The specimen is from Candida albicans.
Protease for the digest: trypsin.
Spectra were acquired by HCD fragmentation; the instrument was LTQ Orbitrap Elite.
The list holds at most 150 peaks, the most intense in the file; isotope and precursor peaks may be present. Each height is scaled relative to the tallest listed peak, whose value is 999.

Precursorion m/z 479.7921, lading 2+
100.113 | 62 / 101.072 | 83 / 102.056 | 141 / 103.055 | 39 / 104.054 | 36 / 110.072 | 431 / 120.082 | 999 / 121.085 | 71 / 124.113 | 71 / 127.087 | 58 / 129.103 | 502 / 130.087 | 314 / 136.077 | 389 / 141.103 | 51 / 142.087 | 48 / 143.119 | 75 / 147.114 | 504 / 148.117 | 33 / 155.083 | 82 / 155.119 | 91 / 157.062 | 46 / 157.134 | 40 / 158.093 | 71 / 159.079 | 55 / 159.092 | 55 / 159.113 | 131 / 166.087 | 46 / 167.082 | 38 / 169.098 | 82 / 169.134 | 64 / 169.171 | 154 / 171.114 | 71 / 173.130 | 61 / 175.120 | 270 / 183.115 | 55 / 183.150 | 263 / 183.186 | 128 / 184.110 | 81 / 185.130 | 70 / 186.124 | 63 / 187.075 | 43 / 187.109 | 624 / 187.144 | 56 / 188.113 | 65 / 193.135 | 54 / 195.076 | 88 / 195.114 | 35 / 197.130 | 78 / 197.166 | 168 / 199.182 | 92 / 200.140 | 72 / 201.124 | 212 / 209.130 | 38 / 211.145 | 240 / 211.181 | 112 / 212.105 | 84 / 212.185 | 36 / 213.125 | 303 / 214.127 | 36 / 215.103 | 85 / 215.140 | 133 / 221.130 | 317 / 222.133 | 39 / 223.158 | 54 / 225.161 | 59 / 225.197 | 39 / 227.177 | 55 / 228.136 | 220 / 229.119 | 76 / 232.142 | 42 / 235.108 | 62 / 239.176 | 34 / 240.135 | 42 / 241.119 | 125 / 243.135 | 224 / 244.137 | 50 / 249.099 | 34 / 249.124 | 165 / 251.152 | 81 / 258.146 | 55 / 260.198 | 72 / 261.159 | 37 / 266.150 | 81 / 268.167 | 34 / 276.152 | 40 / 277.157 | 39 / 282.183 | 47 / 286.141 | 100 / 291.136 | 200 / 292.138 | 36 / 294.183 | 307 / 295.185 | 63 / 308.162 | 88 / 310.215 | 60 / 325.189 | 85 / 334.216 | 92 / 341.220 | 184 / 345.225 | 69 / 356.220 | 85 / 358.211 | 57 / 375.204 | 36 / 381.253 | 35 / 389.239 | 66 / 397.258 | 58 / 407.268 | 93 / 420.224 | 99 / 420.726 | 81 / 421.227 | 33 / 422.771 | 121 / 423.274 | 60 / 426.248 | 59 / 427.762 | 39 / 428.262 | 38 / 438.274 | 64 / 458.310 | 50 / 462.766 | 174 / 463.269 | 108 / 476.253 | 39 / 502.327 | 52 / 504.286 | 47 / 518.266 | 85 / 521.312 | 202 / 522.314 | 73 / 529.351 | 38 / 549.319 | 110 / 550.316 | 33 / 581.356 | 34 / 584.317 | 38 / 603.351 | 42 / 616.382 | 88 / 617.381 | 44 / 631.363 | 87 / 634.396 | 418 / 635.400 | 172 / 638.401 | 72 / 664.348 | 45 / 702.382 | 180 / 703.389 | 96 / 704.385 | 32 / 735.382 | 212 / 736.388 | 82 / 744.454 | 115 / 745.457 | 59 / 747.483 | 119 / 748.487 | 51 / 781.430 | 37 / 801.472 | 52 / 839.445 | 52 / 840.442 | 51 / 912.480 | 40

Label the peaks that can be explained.
120.082 -> imm F, 147.114 -> y1, 129.103 -> y1-H2O, 634.396 -> y5, 130.087 -> y1-NH3, 294.183 -> y2, 521.312 -> y4, 341.220 -> int LIN, 635.400 -> y5 iso1, 422.771 -> y7 2+, 747.483 -> y6, 407.268 -> y3, 195.076 -> b2-NH3, 308.162 -> b3-NH3, 325.189 -> b3, 212.105 -> b2, 184.110 -> a2, 522.314 -> y4 iso1, 121.085 -> imm F iso1, 438.274 -> b4, 295.185 -> y2 iso1, 423.274 -> y7 2+ iso1, 748.487 -> y6 iso1, 504.286 -> y4-NH3, 261.159 -> y4 2+, 375.204 -> int NIF, 148.117 -> y1 iso1

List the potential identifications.
#1 NPLINIFK, probability 99%

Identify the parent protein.
Protein SYM1 (CAALFM_C206440CA, Q59Q42), residues 96 to 103.

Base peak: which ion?
The ion at m/z 120.082 is imm F, corresponding to the immonium ion of phenylalanine.

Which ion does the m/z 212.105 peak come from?
m/z 212.105 is assigned as b2, that is, the first 2 residues (NP), charge 1+.

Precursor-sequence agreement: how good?
Expected m/z 479.7897; deviation +5.1 ppm.